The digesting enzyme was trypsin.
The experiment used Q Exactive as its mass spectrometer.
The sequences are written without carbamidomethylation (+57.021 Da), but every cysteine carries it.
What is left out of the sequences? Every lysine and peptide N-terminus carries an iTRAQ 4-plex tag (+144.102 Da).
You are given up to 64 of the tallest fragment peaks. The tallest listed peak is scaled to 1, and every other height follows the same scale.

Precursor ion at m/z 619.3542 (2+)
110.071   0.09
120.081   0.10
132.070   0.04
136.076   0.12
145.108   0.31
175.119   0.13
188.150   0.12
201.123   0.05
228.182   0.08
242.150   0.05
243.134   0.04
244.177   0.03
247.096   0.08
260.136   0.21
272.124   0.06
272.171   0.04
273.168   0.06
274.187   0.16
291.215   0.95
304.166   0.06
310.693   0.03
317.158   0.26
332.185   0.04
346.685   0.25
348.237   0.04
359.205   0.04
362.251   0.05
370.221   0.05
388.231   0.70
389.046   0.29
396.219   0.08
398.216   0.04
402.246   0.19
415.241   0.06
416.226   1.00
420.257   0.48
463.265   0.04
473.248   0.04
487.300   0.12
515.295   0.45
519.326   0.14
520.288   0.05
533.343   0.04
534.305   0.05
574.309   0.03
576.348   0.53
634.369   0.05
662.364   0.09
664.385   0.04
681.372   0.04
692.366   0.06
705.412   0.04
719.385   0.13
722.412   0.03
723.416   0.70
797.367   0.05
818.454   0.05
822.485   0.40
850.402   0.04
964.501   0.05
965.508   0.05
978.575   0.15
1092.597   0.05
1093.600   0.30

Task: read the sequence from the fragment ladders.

The neutral mass is 1236.694 Da for the 2+ precursor at m/z 619.3542.

The y series is read from the C-terminus and starts from water plus a proton (19.018):
y1 291.215: +272.197 = K(+144.10)
y2 420.257: +129.042 = E
y3 519.326: +99.069 = V
y4 576.348: +57.022 = G
y5 723.416: +147.068 = F
y6 822.485: +99.069 = V
y? 978.575: +156.090 = a gap, perhaps R, or G + V
From the last y ion up to MH+: 259.13 = D with the terminal +144.10

The b-ion series, read from the N-terminus, with a start of 1.007 (one proton):
b1 260.136: +259.129 = D with the terminal +144.10
b2 317.158: +57.022 = G
b3 416.226: +99.068 = V
b4 515.295: +99.069 = V
b5 662.364: +147.069 = F
b6 719.385: +57.021 = G
b7 818.454: +99.069 = V
Last b -> MH+ - H2O (whole peptide): 401.24 = a gap, perhaps E + K(+144.10)

Calculated mass 1236.696 Da; matched peptide DGVVFGVEK.

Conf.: confident, 99%
Fragment assignments: 120.081: Imm-F, 145.108: intact tag, 260.136: b1, 274.187: y1-NH3, 291.215: y1, 304.166: int(VFG), 317.158: b2, 388.231: a3, 398.216: b3-H2O, 402.246: y2-H2O, 416.226: b3, 420.257: y2, 487.300: a4, 515.295: b4, 519.326: y3, 576.348: y4, 634.369: a5, 662.364: b5, 705.412: y5-H2O, 719.385: b6, 723.416: y5, 818.454: b7, 822.485: y6, 978.575: y8